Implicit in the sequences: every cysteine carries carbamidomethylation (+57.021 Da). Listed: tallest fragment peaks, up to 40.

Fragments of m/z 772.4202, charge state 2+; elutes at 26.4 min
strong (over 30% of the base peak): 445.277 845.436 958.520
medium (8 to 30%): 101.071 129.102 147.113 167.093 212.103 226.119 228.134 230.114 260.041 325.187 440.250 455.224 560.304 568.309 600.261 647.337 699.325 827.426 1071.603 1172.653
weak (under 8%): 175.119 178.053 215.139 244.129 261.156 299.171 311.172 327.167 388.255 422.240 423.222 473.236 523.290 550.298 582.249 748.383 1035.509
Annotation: 147.113 (y1); 388.255 (y4); 445.277 (y5); 560.304 (y6); 647.337 (y7); 748.383 (y8); 845.436 (y9); 423.222 (y9^2+); 958.520 (y10); 1071.603 (y11); 1172.653 (y12); 244.129 (b3); 473.236 (b5); 129.102 (y1-H2O); 827.426 (y9-H2O); 226.119 (b3-H2O); 455.224 (b5-H2O); 568.309 (b6-H2O); 212.103 (int QT-H2O); 215.139 (int TI); 228.134 (int VQ); 230.114 (int QT); 299.171 (int GAAV); 101.071 (imm. Q)
Sequence: GSVQTILPTSN(deam)GAAVK, probability 99%
Calculated monoisotopic mass: 1542.8253 Da; Intensity explained: 76%; Backbone bonds with an ion: 11 of 15; Precursor neutral mass: 1542.826 Da

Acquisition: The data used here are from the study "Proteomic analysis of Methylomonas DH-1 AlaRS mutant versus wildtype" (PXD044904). Taxonomy: Methylomonas sp. Sample conditions: strain: DH-1; material: cells; medium: nitrate mineral salts medium with 20% methane. Protease for the digest: trypsin. For these measurements the instrument was Q Exactive Plus and fragmentation was done by HCD.